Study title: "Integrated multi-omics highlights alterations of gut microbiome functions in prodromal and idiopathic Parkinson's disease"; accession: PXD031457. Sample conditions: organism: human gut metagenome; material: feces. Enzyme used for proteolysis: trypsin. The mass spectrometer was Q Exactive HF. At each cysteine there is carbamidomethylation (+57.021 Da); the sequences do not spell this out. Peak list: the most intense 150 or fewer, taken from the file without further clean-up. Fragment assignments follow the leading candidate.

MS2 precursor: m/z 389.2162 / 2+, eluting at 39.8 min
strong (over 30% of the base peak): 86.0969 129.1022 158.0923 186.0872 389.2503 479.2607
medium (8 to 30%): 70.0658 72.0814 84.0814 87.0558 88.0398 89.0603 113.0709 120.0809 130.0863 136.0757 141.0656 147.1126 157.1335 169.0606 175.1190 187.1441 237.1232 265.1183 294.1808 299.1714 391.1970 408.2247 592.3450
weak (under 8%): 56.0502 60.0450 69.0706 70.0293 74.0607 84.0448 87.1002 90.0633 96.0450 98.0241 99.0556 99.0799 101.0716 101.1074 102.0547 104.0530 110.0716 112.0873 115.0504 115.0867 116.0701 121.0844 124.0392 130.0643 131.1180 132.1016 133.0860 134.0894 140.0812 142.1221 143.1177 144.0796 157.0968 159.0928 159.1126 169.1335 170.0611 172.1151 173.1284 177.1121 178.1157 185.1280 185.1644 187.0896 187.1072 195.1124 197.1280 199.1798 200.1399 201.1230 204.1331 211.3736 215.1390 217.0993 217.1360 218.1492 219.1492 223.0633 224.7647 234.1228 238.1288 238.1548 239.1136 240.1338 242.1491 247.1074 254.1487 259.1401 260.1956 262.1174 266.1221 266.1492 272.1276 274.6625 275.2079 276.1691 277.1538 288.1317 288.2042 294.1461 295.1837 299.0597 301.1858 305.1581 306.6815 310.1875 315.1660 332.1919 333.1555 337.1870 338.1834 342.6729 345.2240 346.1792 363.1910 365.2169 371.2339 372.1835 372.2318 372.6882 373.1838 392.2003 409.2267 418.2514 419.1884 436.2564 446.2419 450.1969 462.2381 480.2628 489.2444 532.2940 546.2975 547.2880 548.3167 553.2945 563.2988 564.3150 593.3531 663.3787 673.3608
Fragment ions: 147.1126 = y1+, 294.1808 = y2+, 408.2247 = y3+, 479.2607 = y4+, 240.1338 = y4++, 592.3450 = y5+, 663.3787 = y6+, 332.1919 = y6++, 186.0872 = b2+, 299.1714 = b3+, 129.1022 = y1-H2O+, 130.0863 = y1-NH3+, 276.1691 = y2-H2O+, 277.1538 = y2-NH3+, 391.1970 = y3-NH3+, 462.2381 = y4-NH3+, 169.0606 = b2-NH3+, 87.0558 = a1+, 158.0923 = a2+, 157.1335 = int(AI-CO), 185.1280 = int(AI), 234.1228 = int(NF-CO), 262.1174 = int(NF), 333.1555 = int(ANF), 446.2419 = int(IANF), 84.0814 = imm. K-NH3, 86.0969 = imm. L/I, 101.1074 = imm. K, 120.0809 = imm. F, 87.1002 = imm. L/I isotope, 121.0844 = imm. F isotope, 159.0928 = a2+ isotope, 170.0611 = b2-NH3+ isotope, 187.0896 = b2+ isotope, 295.1837 = y2+ isotope, 392.2003 = y3-NH3+ isotope, 409.2267 = y3+ isotope, 480.2628 = y4+ isotope, 593.3531 = y5+ isotope
Plausible peptides:
#1 NAIANFK - 99%
Modified residues: none; Monoisotopic mass: 776.4181 Da; Precursor error: -0.3 ppm; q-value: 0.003; Stretches of unproven order: none